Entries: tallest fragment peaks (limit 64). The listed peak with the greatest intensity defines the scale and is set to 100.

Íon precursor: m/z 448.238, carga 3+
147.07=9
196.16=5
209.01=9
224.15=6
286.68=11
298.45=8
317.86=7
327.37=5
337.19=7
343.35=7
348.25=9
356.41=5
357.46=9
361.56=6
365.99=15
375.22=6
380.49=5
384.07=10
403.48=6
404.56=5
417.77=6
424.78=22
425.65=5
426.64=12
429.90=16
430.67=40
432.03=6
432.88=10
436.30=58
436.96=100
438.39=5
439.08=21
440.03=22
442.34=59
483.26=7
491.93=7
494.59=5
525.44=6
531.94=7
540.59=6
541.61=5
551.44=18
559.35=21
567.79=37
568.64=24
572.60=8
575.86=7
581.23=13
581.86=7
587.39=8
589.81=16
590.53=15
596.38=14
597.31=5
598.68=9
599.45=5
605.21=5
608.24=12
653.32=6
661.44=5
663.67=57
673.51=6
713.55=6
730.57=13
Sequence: QIKDGAGNESPVK 0.99
PTMs: none; Calculated monoisotopic mass: 1341.6888 Da; Intensity explained: 23%; Backbone bonds with an ion: 8 of 12; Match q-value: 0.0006; Stretches of unproven order: K3-D4, G5-A6, E9-S10, P11-V12
Explained peaks: 147.07 = y1+; 224.15 = b2-H2O+; 337.19 = y6++; 343.35 = y3+; 365.99 = y7++; 429.90 = y9++; 442.34 = parent-H2O+++; 551.44 = y11++; 559.35 = y5+; 589.81 = b12-H2O++; 608.24 = y12++; 673.51 = y6+; 730.57 = y7+

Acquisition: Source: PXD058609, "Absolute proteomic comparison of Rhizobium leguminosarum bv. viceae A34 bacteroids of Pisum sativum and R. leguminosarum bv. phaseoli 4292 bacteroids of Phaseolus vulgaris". Sample details: material: root nodule bacteroids. The digest was prepared with trypsin. The instrument in this experiment was LTQ Orbitrap; ions were fragmented by CID. Low-resolution MS/MS; allow 0.5 m/z on fragment masses.